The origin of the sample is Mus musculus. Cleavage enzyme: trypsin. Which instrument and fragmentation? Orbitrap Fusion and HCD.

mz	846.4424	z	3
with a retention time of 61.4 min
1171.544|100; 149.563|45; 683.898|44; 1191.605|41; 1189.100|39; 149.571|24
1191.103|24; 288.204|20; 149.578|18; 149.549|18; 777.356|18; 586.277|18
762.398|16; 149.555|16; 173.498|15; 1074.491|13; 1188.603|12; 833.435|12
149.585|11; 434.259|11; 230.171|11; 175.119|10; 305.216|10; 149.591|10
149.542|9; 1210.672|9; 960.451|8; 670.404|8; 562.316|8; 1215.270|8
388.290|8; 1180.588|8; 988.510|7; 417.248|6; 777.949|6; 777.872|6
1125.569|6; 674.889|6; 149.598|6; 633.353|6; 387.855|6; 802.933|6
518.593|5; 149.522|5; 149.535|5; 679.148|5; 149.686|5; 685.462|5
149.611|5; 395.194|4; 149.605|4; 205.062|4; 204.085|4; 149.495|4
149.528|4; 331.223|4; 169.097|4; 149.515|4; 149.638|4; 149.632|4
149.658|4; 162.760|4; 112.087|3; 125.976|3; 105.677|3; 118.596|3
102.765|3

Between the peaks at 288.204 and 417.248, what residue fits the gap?
Difference 129.044, in line with glutamate (E) (residue mass 129.043).

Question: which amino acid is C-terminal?
That is arginine (R).

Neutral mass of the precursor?
It comes to 2536.305 Da, via (m/z − 1.00728) × 3.

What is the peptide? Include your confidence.
(+304.21)-EQAEATK(+304.21)PPAEAC(+57.02)EELR (very high)

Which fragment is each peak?
R-NH3 immonium (112.087) | y1 (175.119) | y2 (288.204) | tag ion (305.216) | int(PPAE) (395.194) | y3 (417.248) | b1 (434.259) | b2 (562.316) | y10^2 (586.277) | b3 (633.353) | b7-H2O^2 (674.889) | b7^2 (683.898) | b4 (762.398) | y6 (777.356) | b5 (833.435) | y15^2 (988.510) | y9 (1074.491) | b15^2 (1125.569) | y10 (1171.544)

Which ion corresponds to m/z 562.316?
That peak, m/z 562.316, is b2: the first 2 residues (EQ), charge 1+.

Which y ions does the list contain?
y1, y2, y3, y6, y9, y10 and y15.

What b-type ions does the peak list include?
b1, b2, b3, b4, b5, b7 and b15.